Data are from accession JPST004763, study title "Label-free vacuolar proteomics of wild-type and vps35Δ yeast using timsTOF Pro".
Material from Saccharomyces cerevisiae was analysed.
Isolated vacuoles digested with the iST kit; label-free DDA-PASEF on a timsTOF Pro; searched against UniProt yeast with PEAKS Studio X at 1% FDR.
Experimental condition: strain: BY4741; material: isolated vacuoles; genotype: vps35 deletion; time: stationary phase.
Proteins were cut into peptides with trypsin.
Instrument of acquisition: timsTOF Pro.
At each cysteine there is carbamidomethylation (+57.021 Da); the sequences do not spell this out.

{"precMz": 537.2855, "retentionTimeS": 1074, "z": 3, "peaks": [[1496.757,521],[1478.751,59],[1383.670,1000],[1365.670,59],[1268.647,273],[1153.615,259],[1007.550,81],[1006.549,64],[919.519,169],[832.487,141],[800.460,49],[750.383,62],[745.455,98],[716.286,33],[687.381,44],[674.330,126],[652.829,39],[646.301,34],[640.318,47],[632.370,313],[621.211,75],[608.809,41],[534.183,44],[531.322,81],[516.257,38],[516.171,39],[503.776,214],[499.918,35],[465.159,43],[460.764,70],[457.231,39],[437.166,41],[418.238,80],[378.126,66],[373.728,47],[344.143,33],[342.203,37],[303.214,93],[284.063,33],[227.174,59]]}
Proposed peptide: LLDDFSSSLTIDKR [0.99]
Modifications: none | Theoretical neutral mass: 1608.8359 Da | Precursor error: -0.8 ppm | Share of listed intensity explained: 82% | Cleavages seen: 12 of 13 | Protein: Intermembrane lipid transfer protein VPS13 (VPS13, Q07878) | Taxon: Saccharomyces cerevisiae | Order not fixed by the main ion series: K13-R14
Assignments:
* 1383.670 = y12
* 1496.757 = y13
* 632.370 = y5
* 1268.647 = y11
* 1153.615 = y10
* 503.776 = y9²⁺
* 919.519 = y8
* 832.487 = y7
* 745.455 = y6
* 303.214 = y2
* 1007.550 = y9 M+1
* 531.322 = y4
* 418.238 = y3
* 378.126 = int DDF
* 1006.549 = y9
* 1365.670 = y12-H2O
* 227.174 = b2
* 1478.751 = y13-H2O
* 465.159 = int DDFS
* 437.166 = int DFSS
* 457.231 = b4
* 342.203 = b3
* 344.143 = int LDD